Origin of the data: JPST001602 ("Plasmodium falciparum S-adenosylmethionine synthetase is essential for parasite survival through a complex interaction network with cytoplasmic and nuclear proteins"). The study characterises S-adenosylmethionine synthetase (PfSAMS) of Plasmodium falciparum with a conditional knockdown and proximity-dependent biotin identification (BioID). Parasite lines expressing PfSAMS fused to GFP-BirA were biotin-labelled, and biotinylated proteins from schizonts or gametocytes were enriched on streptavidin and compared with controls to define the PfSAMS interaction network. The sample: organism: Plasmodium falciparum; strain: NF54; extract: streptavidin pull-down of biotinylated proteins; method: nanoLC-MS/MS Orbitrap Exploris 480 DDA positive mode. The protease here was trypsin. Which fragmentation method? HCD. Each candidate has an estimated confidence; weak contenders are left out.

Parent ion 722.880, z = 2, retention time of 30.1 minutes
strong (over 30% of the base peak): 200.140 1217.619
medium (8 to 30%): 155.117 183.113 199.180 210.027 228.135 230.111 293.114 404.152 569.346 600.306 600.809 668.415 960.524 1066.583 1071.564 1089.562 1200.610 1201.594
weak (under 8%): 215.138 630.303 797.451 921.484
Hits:
- NIQEYEVFFKK, 99%
Chemical formula: C69H101N15O19
Intensity explained: 62%
Neutral mass: 1443.745 Da
Fragment ions:
mz,ion
200.140,a2
1217.619,y9
1089.562,y8
228.135,b2
960.524,y7
569.346,y4
600.306,y9-H2O++
1071.564,y8-H2O
668.415,y5
293.114,int. EY
797.451,y6